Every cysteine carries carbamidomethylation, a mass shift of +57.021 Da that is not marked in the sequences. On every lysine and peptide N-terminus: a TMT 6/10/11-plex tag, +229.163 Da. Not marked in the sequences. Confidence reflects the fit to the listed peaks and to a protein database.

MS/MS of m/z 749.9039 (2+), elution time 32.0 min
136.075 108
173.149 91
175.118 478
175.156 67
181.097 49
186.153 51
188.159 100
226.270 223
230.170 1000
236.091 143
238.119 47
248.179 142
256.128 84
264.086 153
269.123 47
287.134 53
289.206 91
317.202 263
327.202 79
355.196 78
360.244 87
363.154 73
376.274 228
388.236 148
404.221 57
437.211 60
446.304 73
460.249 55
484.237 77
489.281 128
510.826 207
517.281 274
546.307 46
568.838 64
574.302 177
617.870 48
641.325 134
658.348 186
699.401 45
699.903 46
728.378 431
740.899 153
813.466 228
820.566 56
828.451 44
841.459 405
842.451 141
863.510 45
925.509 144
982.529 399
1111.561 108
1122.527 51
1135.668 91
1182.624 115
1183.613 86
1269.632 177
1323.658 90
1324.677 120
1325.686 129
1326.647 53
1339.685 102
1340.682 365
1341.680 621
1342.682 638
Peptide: SAEGPGLPTGVER
P(correct): 99%
Mods: only the fixed ones
Chemical formula: C61[13C]4H108N17[15N]O22
Calculated monoisotopic mass: 1497.7990 Da
Precursor mass error: -3.8 ppm
Explained intensity: 55%
Bonds covered: 9 of 12
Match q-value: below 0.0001
Order not fixed by the main ion series: P8-T9, G10-E12
Explained peaks: 175.12 (y1+); 230.17 (whole tag); 238.12 (int. PTG-H2O); 256.13 (int. PTG); 287.13 (y2-NH3+); 289.21 (a1+); 317.20 (b1+); 355.20 (int. PTGV); 360.24 (a2+); 388.24 (b2+); 460.25 (y4+); 484.24 (int. PTGVE); 489.28 (a3+); 517.28 (b3+); 546.31 (a4+); 574.30 (b4+); 641.33 (y6-NH3+); 658.35 (y6+); 728.38 (b6+); 740.90 (parent-H2O++); 813.47 (a7+); 828.45 (y8+); 841.46 (b7+); 925.51 (y9+); 982.53 (y10+); 1111.56 (y11+); 1182.62 (y12+); 1324.68 (b12+); 1325.69 (b12+ isotope)

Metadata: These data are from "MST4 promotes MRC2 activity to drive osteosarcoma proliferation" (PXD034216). The sample under study is from Homo sapiens. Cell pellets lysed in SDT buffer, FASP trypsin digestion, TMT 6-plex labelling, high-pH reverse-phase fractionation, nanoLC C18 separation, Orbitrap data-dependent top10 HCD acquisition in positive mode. Sample details: strain: SaOS-2; material: osteosarcoma cells; tmt mix: MST4 overexpression and empty vector control, three replicates each. Digestion was done with trypsin. Mass spectrometer: Orbitrap Fusion. Fragmentation method: HCD.